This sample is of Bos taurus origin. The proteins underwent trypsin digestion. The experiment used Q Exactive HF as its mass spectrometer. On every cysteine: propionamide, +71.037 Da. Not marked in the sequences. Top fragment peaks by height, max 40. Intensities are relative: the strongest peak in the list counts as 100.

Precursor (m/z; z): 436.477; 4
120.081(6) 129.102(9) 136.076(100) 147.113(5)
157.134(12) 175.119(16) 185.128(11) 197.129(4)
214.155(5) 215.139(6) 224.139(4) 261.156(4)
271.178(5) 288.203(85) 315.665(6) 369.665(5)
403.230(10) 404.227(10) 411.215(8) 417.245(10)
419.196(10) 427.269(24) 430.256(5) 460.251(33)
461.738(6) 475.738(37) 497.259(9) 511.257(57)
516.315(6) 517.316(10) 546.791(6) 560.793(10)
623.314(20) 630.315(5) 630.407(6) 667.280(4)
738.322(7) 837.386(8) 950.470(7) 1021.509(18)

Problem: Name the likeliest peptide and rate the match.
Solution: {"ALVHERDEAVYGDLR": 0.99}

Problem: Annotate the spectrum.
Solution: y1 = 175.119 | y2 = 288.203 | y3 = 403.230 | y4 = 460.251 | y5 = 623.314 | y8 2+ = 461.738 | b2 = 185.128 | b7 2+ = 411.215 | b8 = 950.470 | b8 2+ = 475.738 | b9 = 1021.509 | b9 2+ = 511.257 | b10 2+ = 560.793 | y2-NH3 = 271.178 | a2 = 157.134 | imm Y = 136.076

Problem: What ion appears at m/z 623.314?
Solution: The signal at m/z 623.314 corresponds to y5, namely the last 5 residues (YGDLR), charge 1+.

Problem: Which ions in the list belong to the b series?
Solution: b2, b7, b8, b9 and b10.

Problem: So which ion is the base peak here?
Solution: m/z 136.076 is assigned as imm Y, that is, the immonium ion of tyrosine.